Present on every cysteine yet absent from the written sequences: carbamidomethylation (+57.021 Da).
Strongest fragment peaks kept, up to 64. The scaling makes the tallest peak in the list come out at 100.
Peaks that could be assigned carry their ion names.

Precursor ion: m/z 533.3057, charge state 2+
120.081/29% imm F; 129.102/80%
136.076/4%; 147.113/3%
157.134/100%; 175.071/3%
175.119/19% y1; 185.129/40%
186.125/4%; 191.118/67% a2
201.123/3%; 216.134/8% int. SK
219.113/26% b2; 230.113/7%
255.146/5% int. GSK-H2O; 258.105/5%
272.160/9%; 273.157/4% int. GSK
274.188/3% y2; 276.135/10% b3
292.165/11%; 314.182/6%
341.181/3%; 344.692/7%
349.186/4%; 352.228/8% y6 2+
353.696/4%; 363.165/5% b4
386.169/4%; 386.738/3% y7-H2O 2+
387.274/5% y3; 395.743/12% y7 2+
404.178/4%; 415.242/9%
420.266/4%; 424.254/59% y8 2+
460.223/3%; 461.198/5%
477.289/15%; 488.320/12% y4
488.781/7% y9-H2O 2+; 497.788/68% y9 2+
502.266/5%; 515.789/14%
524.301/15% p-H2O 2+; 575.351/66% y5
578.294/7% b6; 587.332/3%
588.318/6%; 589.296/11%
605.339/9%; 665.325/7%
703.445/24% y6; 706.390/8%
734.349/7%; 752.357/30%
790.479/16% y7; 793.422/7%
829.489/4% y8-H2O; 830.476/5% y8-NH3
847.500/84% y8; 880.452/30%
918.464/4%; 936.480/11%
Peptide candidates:
1. AFGSKSTLVR: confident
Observed mass: 1064.597 Da | Order taken from the database: none

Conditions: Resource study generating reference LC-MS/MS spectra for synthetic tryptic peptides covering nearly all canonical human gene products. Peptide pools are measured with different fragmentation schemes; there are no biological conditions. Experimental condition: run type: standard. MS2 fragmentation method: HCD. The sample consists of synthetic peptides.